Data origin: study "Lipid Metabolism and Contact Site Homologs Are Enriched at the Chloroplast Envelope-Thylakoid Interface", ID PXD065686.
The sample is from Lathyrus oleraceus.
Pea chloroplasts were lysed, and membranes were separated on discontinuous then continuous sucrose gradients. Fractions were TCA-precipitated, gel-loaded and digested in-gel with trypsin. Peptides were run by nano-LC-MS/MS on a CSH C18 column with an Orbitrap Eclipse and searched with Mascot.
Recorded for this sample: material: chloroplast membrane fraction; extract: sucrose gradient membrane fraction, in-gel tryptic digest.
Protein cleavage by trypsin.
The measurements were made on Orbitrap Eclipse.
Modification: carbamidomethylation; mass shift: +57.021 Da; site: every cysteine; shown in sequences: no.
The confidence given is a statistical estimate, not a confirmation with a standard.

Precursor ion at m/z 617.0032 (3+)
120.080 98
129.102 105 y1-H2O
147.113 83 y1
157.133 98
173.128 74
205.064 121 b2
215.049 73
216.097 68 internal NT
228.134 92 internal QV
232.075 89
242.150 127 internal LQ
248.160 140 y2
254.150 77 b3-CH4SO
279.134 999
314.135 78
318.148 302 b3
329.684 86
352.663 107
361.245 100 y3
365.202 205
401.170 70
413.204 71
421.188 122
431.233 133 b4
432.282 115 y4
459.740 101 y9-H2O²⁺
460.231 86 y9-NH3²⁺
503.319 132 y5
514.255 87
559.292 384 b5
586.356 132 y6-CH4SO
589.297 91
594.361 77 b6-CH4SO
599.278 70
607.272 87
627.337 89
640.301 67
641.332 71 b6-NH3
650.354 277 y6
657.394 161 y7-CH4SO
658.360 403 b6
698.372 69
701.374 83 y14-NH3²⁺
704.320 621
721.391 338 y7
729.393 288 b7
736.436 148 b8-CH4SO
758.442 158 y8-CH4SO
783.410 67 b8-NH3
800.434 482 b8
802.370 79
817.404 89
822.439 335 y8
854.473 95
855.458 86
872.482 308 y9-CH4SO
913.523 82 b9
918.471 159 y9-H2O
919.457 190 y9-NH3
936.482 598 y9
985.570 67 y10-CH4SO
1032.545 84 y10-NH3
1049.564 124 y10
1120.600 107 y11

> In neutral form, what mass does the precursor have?
Result 1847.988 Da; calc: (m/z − 1.00728) × 3.

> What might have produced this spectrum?
M[+15.9949]GLLQVAAINTAM[+15.9949]AALTK (confidence 0.99)

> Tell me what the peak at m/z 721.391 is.
Ion y7 is the peak at m/z 721.391: the last 7 residues (AMAALTK), charge 1+.

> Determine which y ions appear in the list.
y1, y2, y3, y4, y5, y6, y7, y8, y9, y10 and y11.

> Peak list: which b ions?
b2, b3, b4, b5, b6, b7, b8 and b9.